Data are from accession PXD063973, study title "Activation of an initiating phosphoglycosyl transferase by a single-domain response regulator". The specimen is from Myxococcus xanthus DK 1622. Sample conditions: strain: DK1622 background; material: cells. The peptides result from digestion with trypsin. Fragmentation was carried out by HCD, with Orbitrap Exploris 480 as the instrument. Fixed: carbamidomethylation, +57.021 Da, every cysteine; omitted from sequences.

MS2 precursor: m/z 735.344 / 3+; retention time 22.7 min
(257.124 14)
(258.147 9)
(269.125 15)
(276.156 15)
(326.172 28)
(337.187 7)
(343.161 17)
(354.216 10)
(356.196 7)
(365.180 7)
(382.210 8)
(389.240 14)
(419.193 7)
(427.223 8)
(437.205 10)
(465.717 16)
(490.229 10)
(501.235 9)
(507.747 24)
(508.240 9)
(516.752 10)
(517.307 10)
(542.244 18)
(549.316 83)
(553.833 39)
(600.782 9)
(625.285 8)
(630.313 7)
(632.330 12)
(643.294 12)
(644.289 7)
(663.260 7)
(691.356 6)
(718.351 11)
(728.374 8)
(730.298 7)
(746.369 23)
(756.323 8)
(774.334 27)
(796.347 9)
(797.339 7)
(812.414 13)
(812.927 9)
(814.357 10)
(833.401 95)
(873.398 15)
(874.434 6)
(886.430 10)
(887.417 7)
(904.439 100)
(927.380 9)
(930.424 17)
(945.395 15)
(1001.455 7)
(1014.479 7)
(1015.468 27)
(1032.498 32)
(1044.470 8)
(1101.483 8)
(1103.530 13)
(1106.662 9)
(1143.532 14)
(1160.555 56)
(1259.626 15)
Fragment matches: 257.124 = internal GAQ, 258.147 = y2-H2O, 269.125 = b3, 276.156 = y2, 326.172 = internal PLD, 354.216 = a4, 356.196 = internal VGAQ, 365.180 = b4-NH3, 382.210 = b4, 389.240 = y3, 427.223 = internal PLDT, 507.747 = y9-H2O++, 508.240 = y9-NH3++, 516.752 = y9++, 542.244 = internal PLDTD, 630.313 = y12++, 632.330 = y5, 643.294 = internal PLDTDT, 746.369 = y6, 796.347 = b8-H2O, 797.339 = b8-NH3, 814.357 = b8, 833.401 = y7, 886.430 = y8-H2O, 887.417 = y8-NH3, 904.439 = y8, 945.395 = b9, 1014.479 = y9-H2O, 1015.468 = y9-NH3, 1032.498 = y9, 1044.470 = b10, 1101.483 = b11, 1103.530 = y10, 1143.532 = y11-NH3, 1160.555 = y11, 1259.626 = y12
Interpretation: GNPLDTDTMVGAQASNDQLEK
ID confidence: firm, 99%
Backbone bonds with an ion: 13 of 20 | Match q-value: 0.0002 | Protein: Aldehyde dehydrogenase family protein (MXAN_5040, Q1D2C8) | Order not shown by the fragments: G1-P3, D5-T8, D17-Q18, E20-K21